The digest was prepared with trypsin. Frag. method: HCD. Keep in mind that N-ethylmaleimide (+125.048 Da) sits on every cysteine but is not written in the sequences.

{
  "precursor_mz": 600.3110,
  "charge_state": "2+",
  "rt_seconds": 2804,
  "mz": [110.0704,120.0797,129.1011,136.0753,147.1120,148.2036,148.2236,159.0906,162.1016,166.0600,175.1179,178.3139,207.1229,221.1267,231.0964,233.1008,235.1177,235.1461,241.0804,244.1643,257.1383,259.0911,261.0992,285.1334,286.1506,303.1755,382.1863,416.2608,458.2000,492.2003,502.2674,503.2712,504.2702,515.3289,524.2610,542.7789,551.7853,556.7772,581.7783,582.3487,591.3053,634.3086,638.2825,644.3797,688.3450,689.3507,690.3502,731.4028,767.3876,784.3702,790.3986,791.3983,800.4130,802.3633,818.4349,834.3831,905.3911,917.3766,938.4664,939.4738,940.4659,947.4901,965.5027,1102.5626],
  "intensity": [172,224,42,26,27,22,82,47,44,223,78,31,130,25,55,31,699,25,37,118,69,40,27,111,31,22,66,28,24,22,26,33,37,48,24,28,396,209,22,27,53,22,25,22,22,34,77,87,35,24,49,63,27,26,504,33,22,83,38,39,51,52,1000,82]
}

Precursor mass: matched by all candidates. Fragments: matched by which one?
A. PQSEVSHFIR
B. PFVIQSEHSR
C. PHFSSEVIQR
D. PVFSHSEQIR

C, namely PHFSSEVIQR. Looking at matched b and y ions, we get 3 for A, 4 for B, 11 for C and 5 for D.

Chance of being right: 99%
Fragment assignments:
imm(H): 110.0704
imm(F): 120.0797
y1: 175.1179
a2: 207.1229
b2: 235.1177
internal HF-CO: 257.1383
internal HF: 285.1334
y2-NH3: 286.1506
y2: 303.1755
b3: 382.1863
y3: 416.2608
y4: 515.3289
y9-H2O++: 542.7789
y9++: 551.7853
precursor-H2O++: 591.3053
y6: 731.4028
y7: 818.4349
y8-H2O: 947.4901
y8: 965.5027
y9: 1102.5626